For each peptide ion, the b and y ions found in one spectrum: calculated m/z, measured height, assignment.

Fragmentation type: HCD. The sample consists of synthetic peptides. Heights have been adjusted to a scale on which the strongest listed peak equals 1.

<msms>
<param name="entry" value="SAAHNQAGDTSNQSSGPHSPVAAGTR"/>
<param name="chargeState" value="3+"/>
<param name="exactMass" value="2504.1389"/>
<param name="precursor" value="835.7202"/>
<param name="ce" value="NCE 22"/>
<mzs>333.188 367.172 481.215 496.767 525.278 568.794 609.274 671.383 680.311 685.290 733.361 758.416 827.401 852.359 874.373 913.425 917.889 948.943 1012.973 1069.994</mzs>
<intensities>0.17 0.42 0.32 0.18 0.19 0.18 0.34 0.21 0.29 0.13 0.16 0.24 0.84 0.32 0.33 0.69 0.31 0.53 0.21 1.00</intensities>
<assignment>"y3" "b4" "b5" "y10^2" "y11^2" "y12^2" "b6" "y7" "b7" "b14^2" "y15^2" "y8" "y17^2" "b9" "b18^2" "y19^2" "b19^2" "y20^2" "y21^2" "y22^2"</assignment>
</msms>

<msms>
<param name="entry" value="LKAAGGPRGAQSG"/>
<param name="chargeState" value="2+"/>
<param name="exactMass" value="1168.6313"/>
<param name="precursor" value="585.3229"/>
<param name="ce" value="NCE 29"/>
<mzs>163.071 242.186 384.261 528.781 547.807 672.342 729.364 786.385 857.422 928.460</mzs>
<intensities>0.06 0.34 0.08 0.26 0.09 0.07 0.13 0.26 0.31 1.00</intensities>
<assignment>"y2" "b2" "b4" "y12^2" "b12^2" "y7" "y8" "y9" "y10" "y11"</assignment>
</msms>

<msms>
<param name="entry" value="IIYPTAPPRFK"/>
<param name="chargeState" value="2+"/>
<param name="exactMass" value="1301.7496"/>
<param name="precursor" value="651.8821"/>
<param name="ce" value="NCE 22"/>
<mzs>147.113 227.175 390.239 408.740 457.266 538.798 588.339 595.340 644.388 659.376 715.425 816.473 913.525 1076.589</mzs>
<intensities>0.05 0.30 0.20 0.01 0.61 1.00 0.01 0.05 0.26 0.12 0.03 0.05 0.63 0.12</intensities>
<assignment>"y1" "b2" "b3" "y7^2" "y8^2" "y9^2" "b5" "y10^2" "y5" "b6" "y6" "y7" "y8" "y9"</assignment>
</msms>

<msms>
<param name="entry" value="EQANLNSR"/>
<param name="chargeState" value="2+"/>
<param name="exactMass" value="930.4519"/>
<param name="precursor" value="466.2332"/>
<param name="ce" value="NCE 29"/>
<mzs>175.119 258.108 262.151 376.194 401.712 489.278 603.321 674.358</mzs>
<intensities>0.99 0.28 0.19 0.25 0.24 0.52 0.60 1.00</intensities>
<assignment>"y1" "b2" "y2" "y3" "y7^2" "y4" "y5" "y6"</assignment>
</msms>

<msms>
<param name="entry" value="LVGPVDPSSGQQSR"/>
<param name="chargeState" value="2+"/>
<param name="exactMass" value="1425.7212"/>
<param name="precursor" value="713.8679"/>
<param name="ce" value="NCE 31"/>
<mzs>175.119 213.160 262.151 270.181 367.234 390.210 423.707 466.302 481.220 575.290 579.281 581.329 607.792 657.326 662.322 749.354 846.406 961.433 1060.502 1157.555 1214.576</mzs>
<intensities>0.04 0.08 0.02 0.04 0.02 0.02 0.09 0.02 0.05 0.05 0.23 0.04 0.41 0.05 0.09 0.07 1.00 0.33 0.06 0.05 0.18</intensities>
<assignment>"y1" "b2" "y2" "b3" "b4" "y3" "y8^2" "b5" "y9^2" "y5" "y11^2" "b6" "y12^2" "y13^2" "y6" "y7" "y8" "y9" "y10" "y11" "y12"</assignment>
</msms>

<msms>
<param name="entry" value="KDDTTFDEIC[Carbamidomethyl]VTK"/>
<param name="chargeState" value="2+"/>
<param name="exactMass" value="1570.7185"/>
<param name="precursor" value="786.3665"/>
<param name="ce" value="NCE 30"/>
<mzs>147.113 244.129 248.160 347.229 359.156 460.204 507.260 533.240 561.251 620.344 708.320 713.314 749.386 823.347 864.413 952.389 1011.482 1065.474 1112.529 1213.577 1225.504 1324.573 1328.604 1425.620 1443.631</mzs>
<intensities>0.35 0.33 1.00 0.25 0.43 0.11 0.64 0.04 0.13 0.28 0.17 0.10 0.42 0.34 0.40 0.37 0.63 0.46 0.51 0.37 0.26 0.32 0.43 0.14 0.56</intensities>
<assignment>"y1" "b2" "y2" "y3" "b3" "b4" "y4" "b9^2" "b5" "y5" "b6" "b12^2" "y6" "b7" "y7" "b8" "y8" "b9" "y9" "y10" "b10" "b11" "y11" "b12" "y12"</assignment>
</msms>

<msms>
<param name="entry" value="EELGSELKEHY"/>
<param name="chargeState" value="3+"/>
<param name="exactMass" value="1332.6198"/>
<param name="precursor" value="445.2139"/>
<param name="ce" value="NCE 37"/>
<mzs>182.081 259.092 319.140 345.184 409.706 448.183 453.222 481.733 538.275 576.278 689.362 818.404 905.436 962.458</mzs>
<intensities>0.40 0.12 1.00 0.16 0.04 0.44 0.32 0.66 0.05 0.65 0.64 0.23 0.08 0.28</intensities>
<assignment>"y1" "b2" "y2" "y5^2" "y6^2" "y3" "y7^2" "y8^2" "y9^2" "y4" "y5" "y6" "y7" "y8"</assignment>
</msms>

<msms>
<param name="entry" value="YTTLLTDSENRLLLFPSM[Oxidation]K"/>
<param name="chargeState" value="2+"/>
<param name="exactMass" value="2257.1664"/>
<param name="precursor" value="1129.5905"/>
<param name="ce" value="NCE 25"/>
<mzs>294.148 381.180 478.233 625.301 704.359 725.890 738.385 808.409 817.443 833.927 851.470 890.978 947.011 997.535 1294.627 1407.711 1450.772 1520.796 1565.799 1633.880 1666.847 1779.931 1780.948</mzs>
<intensities>0.06 0.04 1.00 0.39 0.03 0.06 0.17 0.06 0.03 0.06 0.06 0.06 0.04 0.09 0.04 0.06 0.07 0.20 0.04 0.36 0.10 0.03 0.70</intensities>
<assignment>"y2" "y3" "y4" "y5" "b12^2" "y12^2" "y6" "b7" "b14^2" "y14^2" "y7" "b15^2" "y16^2" "y17^2" "b11" "b12" "y12" "b13" "y13" "b14" "y14" "y15" "b15"</assignment>
</msms>

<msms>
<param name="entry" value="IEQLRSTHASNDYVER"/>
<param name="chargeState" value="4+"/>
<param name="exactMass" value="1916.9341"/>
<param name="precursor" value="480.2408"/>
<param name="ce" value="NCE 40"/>
<mzs>175.119 243.134 304.162 371.193 403.230 483.262 518.780 559.276 562.296 566.293 602.291 676.831 681.320 774.382 795.363 828.457 882.395 953.432</mzs>
<intensities>1.00 0.09 0.49 0.06 0.72 0.17 0.09 0.07 0.10 0.48 0.07 0.24 0.20 0.09 0.23 0.15 0.38 0.21</intensities>
<assignment>"y1" "b2" "y2" "b3" "y3" "b8^2" "b9^2" "y14^3" "b10^2" "y4" "y15^3" "b12^2" "y5" "y13^2" "y6" "b7" "y7" "y8"</assignment>
</msms>

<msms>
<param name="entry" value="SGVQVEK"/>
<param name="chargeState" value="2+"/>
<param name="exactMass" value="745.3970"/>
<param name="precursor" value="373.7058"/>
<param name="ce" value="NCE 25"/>
<mzs>145.061 147.113 244.129 252.145 276.155 301.679 330.190 372.188 375.224 471.256 503.282 600.299 602.351 659.372</mzs>
<intensities>0.38 0.31 0.21 0.03 0.25 0.26 0.04 0.10 0.45 0.06 1.00 0.01 0.67 0.85</intensities>
<assignment>"b2" "y1" "b3" "y4^2" "y2" "y5^2" "y6^2" "b4" "y3" "b5" "y4" "b6" "y5" "y6"</assignment>
</msms>

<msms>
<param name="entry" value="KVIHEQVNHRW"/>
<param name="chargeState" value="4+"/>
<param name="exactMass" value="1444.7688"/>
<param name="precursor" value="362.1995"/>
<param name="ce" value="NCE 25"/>
<mzs>205.097 228.171 239.660 249.632 304.182 306.654 323.495 341.255 356.188 361.198 368.211 369.181 406.876 414.567 417.745 420.217 439.899 474.767 478.314 484.738 498.257 553.268 609.810 612.300 711.369 735.415 839.427 968.470</mzs>
<intensities>0.04 0.01 0.07 0.26 0.04 0.07 0.01 0.05 0.11 0.31 0.09 0.63 0.57 0.02 0.05 0.12 1.00 0.02 0.04 0.44 0.28 0.86 0.13 0.19 0.08 0.02 0.04 0.03</intensities>
<assignment>"y1" "b2" "b4^2" "y3^2" "b5^2" "y4^2" "y7^3" "b3" "y5^2" "y2" "b6^2" "y8^3" "y9^3" "b10^3" "b7^2" "y6^2" "y10^3" "b8^2" "b4" "y7^2" "y3" "y8^2" "y9^2" "y4" "y5" "b6" "y6" "y7"</assignment>
</msms>

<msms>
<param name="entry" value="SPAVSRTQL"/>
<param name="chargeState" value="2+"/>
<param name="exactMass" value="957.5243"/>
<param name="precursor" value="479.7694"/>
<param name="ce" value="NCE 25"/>
<mzs>132.102 185.092 256.129 260.160 350.193 352.208 355.198 361.208 387.727 414.222 436.253 442.230 517.309 598.331 604.341 699.378 703.410 774.447 827.437 871.500</mzs>
<intensities>0.04 0.39 0.52 0.02 0.01 0.01 0.24 0.03 0.05 0.23 1.00 0.03 0.08 0.04 1.00 0.05 0.61 0.90 0.06 0.04</intensities>
<assignment>"y1" "b2" "b3" "y2" "b7^2" "y6^2" "b4" "y3" "y7^2" "b8^2" "y8^2" "b5" "y4" "b6" "y5" "b7" "y6" "y7" "b8" "y8"</assignment>
</msms>

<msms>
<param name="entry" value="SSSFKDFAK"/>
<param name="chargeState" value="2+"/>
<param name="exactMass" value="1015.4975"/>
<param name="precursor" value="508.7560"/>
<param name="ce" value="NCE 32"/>
<mzs>147.113 175.071 218.150 262.103 304.674 365.218 378.208 409.172 421.724 465.240 480.245 537.267 608.340 652.294 755.409 799.362 842.441 870.399 929.473</mzs>
<intensities>0.78 0.55 0.27 0.09 0.03 0.62 0.20 0.03 0.87 0.81 0.54 0.04 0.70 0.38 0.63 0.19 1.00 0.17 0.12</intensities>
<assignment>"y1" "b2" "y2" "b3" "y5^2" "y3" "y6^2" "b4" "y7^2" "y8^2" "y4" "b5" "y5" "b6" "y6" "b7" "y7" "b8" "y8"</assignment>
</msms>

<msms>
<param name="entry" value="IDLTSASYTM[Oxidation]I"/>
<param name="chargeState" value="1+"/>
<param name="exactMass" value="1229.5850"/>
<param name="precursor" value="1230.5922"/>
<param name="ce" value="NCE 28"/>
<mzs>229.118 279.137 342.202 380.185 443.250 530.282 543.248 601.319 630.280 688.351 701.317 788.349 851.415 889.397 952.462 1002.481 1099.498</mzs>
<intensities>0.08 0.87 0.11 1.00 0.21 0.10 0.41 0.27 0.48 0.27 0.24 0.30 0.21 0.12 0.24 0.11 0.21</intensities>
<assignment>"b2" "y2" "b3" "y3" "b4" "b5" "y4" "b6" "y5" "b7" "y6" "y7" "b8" "y8" "b9" "y9" "b10"</assignment>
</msms>